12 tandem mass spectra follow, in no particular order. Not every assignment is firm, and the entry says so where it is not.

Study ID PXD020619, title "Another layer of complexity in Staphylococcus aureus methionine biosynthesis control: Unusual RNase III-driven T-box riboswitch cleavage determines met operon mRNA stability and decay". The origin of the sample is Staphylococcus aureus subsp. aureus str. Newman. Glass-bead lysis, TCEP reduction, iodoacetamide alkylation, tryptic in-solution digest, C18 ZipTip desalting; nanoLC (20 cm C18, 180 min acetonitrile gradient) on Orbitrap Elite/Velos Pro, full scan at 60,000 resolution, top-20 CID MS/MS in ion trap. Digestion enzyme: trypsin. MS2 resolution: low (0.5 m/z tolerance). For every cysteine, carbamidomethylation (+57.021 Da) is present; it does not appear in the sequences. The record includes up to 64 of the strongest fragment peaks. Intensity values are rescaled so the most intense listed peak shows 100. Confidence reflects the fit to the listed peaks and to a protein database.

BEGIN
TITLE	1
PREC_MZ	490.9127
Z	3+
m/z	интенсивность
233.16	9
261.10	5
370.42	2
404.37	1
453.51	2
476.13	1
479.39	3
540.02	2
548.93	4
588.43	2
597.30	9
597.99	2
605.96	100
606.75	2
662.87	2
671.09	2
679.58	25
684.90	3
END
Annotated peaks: 548.93 = y9++, 605.96 = y10++, 679.58 = y11++, 261.10 = b2, 233.16 = a2
Shortlist:
* LFNQNDSVKYDK, strong
Formula: C65H99N17O22
Mass error: +0.8 ppm
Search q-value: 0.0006

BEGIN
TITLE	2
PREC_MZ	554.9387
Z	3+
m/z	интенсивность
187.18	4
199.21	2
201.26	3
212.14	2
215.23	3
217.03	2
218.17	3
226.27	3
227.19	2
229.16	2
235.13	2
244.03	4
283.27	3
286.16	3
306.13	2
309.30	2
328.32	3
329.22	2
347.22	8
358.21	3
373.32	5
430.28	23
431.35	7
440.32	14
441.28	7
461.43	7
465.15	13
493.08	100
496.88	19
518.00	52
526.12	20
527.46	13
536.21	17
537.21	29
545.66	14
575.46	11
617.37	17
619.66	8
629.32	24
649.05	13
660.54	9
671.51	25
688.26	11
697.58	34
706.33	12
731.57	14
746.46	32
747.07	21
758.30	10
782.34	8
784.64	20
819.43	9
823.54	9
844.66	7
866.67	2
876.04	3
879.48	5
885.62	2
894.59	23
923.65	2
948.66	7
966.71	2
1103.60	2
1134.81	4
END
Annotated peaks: 373.32 = y3, 187.18 = y3++, 430.28 = y4, 358.21 = y6++, 706.33 = b6, 819.43 = b7, 617.37 = b10++, 758.30 = b13++, 688.26 = b6-H2O, 431.35 = y4 13C
Shortlist:
* QAYEDVIEWVGPKE, strong
Formula: C76H111N17O25
Mass error: +0.3 ppm
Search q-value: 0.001

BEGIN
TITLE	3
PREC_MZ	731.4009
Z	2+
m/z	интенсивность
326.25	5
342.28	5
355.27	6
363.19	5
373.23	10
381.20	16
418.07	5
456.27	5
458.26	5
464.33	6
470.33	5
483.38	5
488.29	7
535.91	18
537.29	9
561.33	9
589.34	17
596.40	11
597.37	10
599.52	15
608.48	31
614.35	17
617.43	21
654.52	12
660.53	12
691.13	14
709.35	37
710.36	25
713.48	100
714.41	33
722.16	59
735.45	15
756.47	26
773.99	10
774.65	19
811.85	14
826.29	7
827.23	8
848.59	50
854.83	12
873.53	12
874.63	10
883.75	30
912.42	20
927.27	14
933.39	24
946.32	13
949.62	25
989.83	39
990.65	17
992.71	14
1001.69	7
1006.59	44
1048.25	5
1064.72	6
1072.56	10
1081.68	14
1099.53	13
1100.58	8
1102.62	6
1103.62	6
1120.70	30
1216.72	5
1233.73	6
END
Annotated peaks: 381.20 = y3, 537.29 = y5, 735.45 = y7, 848.59 = y8, 949.62 = y9, 1006.59 = y10, 1120.70 = y11, 1233.73 = y12, 617.43 = y12++, 342.28 = b3, 456.27 = b4, 614.35 = b6, 1081.68 = b11, 363.19 = y3-H2O, 1102.62 = y11-H2O, 1103.62 = y11-NH3, 608.48 = y12-H2O++, 596.40 = b6-H2O, 709.35 = b7-H2O, 1064.72 = b11-NH3, 722.16 = p-H2O++
Shortlist:
* IDINGTLPTGVYAK, very strong
Formula: C66H108N16O21
Mass error: -0.2 ppm
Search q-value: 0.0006

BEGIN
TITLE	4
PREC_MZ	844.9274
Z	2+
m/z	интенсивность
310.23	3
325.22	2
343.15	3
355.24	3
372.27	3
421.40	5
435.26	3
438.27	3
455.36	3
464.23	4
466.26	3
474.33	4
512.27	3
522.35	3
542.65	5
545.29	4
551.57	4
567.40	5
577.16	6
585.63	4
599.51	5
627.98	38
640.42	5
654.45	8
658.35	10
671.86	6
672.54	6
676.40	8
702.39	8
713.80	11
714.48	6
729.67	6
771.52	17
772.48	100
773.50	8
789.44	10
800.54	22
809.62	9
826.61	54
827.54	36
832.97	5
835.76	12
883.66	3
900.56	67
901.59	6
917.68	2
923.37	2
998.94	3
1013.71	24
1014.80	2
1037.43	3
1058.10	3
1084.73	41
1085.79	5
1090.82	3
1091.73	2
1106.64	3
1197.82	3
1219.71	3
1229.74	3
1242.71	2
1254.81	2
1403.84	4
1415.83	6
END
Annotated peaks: 772.48 = y7, 900.56 = y8, 1013.71 = y9, 1084.73 = y10, 1197.82 = y11, 599.51 = y11++, 1254.81 = y12, 627.98 = y12++, 713.80 = y14++, 435.26 = b4, 676.40 = b7, 789.44 = b8, 917.68 = b9, 1229.74 = b12, 1415.83 = b14, 883.66 = y8-NH3, 474.33 = b5-H2O, 658.35 = b7-H2O, 771.52 = b8-H2O, 464.23 = a5, 835.76 = p-H2O++, 773.50 = y7 13C, 901.59 = y8 13C, 1014.80 = y9 13C, 1085.79 = y10 13C
Shortlist:
* MMGDGIAIKPSQGEVR, very strong
Formula: C70H121N21O23S2
Mass error: +1.0 ppm
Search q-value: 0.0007

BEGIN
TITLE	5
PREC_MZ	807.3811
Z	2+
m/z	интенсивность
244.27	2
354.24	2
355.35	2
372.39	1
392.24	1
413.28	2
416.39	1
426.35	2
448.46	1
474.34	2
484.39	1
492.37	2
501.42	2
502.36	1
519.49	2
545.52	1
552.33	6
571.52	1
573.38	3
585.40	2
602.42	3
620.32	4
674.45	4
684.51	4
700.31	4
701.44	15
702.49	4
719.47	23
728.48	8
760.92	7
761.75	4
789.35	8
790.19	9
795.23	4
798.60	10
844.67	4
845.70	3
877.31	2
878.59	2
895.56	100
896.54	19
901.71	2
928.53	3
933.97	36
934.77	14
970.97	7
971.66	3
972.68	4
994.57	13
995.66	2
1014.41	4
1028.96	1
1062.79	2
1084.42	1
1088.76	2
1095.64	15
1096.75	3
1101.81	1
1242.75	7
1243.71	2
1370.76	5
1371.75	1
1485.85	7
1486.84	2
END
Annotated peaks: 392.24 = y3, 552.33 = y4, 895.56 = y7, 994.57 = y8, 1095.64 = y9, 1242.75 = y10, 1370.76 = y11, 1485.85 = y12, 244.27 = b2, 620.32 = b5, 719.47 = b6, 1062.79 = b9, 602.42 = b5-H2O, 701.44 = b6-H2O, 896.54 = y7 13C, 995.66 = y8 13C, 1096.75 = y9 13C, 1243.71 = y10 13C, 1371.75 = y11 13C, 1486.84 = y12 13C
Shortlist:
* KDQFTVPFVCGCR, very strong
Formula: C70H108N20O20S2
Mass error: -0.8 ppm
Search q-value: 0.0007

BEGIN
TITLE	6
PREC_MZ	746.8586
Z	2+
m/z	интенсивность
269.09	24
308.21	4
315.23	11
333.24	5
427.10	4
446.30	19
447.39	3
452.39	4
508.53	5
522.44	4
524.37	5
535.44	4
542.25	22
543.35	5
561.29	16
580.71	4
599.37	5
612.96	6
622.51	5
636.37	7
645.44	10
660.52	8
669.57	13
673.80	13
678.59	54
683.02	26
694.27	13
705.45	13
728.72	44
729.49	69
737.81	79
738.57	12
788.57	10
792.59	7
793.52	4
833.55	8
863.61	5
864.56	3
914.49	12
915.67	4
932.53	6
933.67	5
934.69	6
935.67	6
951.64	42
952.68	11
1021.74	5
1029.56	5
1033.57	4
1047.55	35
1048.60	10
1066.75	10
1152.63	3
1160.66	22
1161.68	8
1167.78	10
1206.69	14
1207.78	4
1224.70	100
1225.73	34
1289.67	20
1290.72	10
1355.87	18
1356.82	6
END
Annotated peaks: 333.24 = y3, 446.30 = y4, 561.29 = y5, 660.52 = y6, 788.57 = y7, 951.64 = y8, 1066.75 = y9, 1167.78 = y10, 1224.70 = y11, 612.96 = y11++, 1355.87 = y12, 678.59 = y12++, 269.09 = b2, 542.25 = b5, 705.45 = b6, 833.55 = b7, 932.53 = b8, 1047.55 = b9, 1160.66 = b10, 1289.67 = b11, 645.44 = b11++, 673.80 = b12++, 315.23 = y3-H2O, 1206.69 = y11-H2O, 669.57 = y12-H2O++, 308.21 = b3-H2O, 914.49 = b8-H2O, 1029.56 = b9-H2O, 737.81 = p-H2O++, 447.39 = y4 13C, 915.67 = b8-H2O 13C, 952.68 = y8 13C, 1161.68 = b10 13C, 1207.78 = y11-H2O 13C, 1225.73 = y11 13C, 1290.72 = b11 13C, 1356.82 = y12 13C
Shortlist:
* HMGTDYKVDIEGK, very strong
Formula: C64H101N17O22S
Mass error: -0.1 ppm
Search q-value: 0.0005

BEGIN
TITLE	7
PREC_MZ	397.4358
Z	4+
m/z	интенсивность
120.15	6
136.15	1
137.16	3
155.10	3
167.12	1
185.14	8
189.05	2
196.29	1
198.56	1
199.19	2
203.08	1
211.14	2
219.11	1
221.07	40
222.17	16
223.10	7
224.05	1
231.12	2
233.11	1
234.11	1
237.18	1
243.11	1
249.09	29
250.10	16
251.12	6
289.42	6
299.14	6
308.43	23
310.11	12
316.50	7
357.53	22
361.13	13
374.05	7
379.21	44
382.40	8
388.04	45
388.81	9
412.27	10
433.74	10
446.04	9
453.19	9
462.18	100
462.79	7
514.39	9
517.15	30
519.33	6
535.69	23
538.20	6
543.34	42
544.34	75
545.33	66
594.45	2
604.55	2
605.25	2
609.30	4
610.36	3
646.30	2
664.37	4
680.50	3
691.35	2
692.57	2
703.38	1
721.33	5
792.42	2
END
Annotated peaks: 462.18 = y7++, 517.15 = b5, 453.19 = y7-H2O++, 646.30 = b6-H2O, 388.04 = b7-H2O++, 535.69 = y8++ or b9++, 120.15 = F immonium
Shortlist:
* DATNDFEYLEELK, moderate

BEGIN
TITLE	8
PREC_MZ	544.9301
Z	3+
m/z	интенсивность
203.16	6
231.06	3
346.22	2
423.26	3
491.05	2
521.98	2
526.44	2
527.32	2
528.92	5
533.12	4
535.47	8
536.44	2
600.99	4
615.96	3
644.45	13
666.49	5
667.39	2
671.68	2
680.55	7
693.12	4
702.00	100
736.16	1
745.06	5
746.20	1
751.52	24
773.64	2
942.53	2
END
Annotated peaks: 600.99 = y10++, 702.00 = y12++, 751.52 = y13++, 231.06 = b2, 346.22 = b3, 203.16 = a2, 644.45 = y11++ or b6
Shortlist:
* MVDSNPTQTAEQRR, strong
Formula: C64H109N23O25S
Mass error: -0.1 ppm
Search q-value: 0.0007

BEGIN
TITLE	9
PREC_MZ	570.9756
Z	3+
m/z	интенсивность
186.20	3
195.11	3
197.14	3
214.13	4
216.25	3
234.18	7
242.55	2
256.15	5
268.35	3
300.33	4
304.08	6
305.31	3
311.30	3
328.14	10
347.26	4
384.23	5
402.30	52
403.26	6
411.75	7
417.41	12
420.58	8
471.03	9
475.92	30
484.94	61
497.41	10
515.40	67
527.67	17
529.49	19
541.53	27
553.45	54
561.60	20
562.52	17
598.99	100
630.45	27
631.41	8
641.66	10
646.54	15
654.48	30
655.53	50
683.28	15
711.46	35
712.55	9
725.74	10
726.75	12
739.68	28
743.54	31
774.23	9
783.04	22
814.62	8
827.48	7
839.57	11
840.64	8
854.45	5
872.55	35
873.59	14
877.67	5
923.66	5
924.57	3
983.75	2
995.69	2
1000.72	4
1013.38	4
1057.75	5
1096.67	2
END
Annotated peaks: 234.18 = y2, 402.30 = y4, 515.40 = y5, 630.45 = y6, 743.54 = y7, 872.55 = y8, 1000.72 = y9, 1057.75 = y10, 529.49 = y10++, 827.48 = y15++, 214.13 = b2, 553.45 = b5, 654.48 = b6, 711.46 = b7, 839.57 = b8, 484.94 = b9++, 541.53 = b10++, 598.99 = b11++, 655.53 = b12++, 739.68 = b14++, 783.04 = b15++, 216.25 = y2-H2O, 384.23 = y4-H2O, 497.41 = y5-H2O, 197.14 = b2-NH3, 311.30 = b3-NH3, 475.92 = b9-H2O++, 646.54 = b12-H2O++, 774.23 = b15-H2O++, 186.20 = a2, 300.33 = a3, 328.14 = b3 or b6++, 403.26 = y4 13C, 631.41 = y6 13C, 712.55 = b7 13C, 873.59 = y8 13C
Shortlist:
* GRNPQTGKEIDIPASK, very strong
Formula: C72H123N23O25
Mass error: -0.6 ppm
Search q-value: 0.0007

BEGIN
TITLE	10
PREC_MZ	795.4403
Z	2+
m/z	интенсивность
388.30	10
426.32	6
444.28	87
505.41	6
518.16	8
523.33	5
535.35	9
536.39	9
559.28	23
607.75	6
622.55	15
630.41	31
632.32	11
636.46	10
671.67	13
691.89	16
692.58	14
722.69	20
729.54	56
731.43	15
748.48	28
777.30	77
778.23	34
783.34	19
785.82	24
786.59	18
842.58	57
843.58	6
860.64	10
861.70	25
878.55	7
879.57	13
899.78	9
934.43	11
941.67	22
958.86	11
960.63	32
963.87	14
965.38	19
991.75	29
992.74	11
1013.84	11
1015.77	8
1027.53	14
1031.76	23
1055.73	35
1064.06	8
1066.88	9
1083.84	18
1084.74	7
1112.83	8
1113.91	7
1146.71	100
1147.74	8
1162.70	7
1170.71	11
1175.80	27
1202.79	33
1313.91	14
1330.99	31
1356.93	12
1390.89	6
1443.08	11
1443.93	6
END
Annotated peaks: 444.28 = y4, 559.28 = y5, 630.41 = y6, 729.54 = y7, 842.58 = y8, 941.67 = y9, 1055.73 = y10, 1202.79 = y11, 1330.99 = y12, 388.30 = b3, 535.35 = b4, 748.48 = b6, 861.70 = b7, 960.63 = b8, 1031.76 = b9, 1146.71 = b10, 622.55 = b11++, 1356.93 = b12, 722.69 = b13++, 426.32 = y4-H2O, 632.32 = b5-NH3, 731.43 = b6-NH3, 1147.74 = b10 13C
Shortlist:
* MKQFNVLVADPISK, very strong
Formula: C72H120N18O20S
Mass error: +0.8 ppm
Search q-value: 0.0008

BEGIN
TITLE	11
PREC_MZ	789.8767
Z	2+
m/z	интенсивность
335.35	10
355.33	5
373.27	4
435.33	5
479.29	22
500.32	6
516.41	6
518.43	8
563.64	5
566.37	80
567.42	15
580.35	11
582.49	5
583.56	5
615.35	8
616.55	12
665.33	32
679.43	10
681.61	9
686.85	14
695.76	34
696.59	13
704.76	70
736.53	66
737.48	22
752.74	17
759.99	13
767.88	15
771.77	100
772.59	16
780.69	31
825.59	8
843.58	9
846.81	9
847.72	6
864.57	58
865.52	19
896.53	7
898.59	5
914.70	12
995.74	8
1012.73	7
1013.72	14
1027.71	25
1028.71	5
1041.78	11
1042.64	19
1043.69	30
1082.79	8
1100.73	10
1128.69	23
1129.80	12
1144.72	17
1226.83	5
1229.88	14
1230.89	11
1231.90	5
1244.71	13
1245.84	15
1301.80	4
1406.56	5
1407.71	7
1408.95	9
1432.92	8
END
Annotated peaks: 582.49 = y6, 752.74 = y8, 1043.69 = y10, 1144.72 = y11, 1245.84 = y12, 1408.95 = y13, 704.76 = y13++, 435.33 = b4, 898.59 = b8, 1432.92 = b14, 518.43 = b5-H2O, 681.61 = y7 or b6-H2O, 780.69 = p-H2O++
Shortlist:
* VAYTTYQAVSGSGM[Oxidation]K, very strong
Formula: C68H107N17O24S
Mass error: -0.5 ppm
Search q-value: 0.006

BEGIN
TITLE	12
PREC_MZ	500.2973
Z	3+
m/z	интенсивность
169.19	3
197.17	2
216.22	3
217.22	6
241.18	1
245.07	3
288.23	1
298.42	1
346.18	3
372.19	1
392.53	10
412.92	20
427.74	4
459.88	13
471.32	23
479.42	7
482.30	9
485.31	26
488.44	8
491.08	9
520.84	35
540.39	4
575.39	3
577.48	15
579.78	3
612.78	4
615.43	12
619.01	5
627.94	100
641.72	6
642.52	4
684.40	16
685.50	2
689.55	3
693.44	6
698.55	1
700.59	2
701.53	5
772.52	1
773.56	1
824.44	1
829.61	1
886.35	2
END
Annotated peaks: 392.53 = y6++, 471.32 = y8++, 520.84 = y9++, 577.48 = y10++, 627.94 = y11++, 693.44 = y12++, 245.07 = b2, 346.18 = b3, 615.43 = b6, 485.31 = b9++, 619.01 = y11-H2O++, 684.40 = y12-H2O++, 540.39 = b5-H2O, 427.74 = b8-H2O++, 217.22 = a2
Shortlist:
* LMTIVGTRPEIIR, very strong
Formula: C66H119N19O18S
Mass error: -0.0 ppm
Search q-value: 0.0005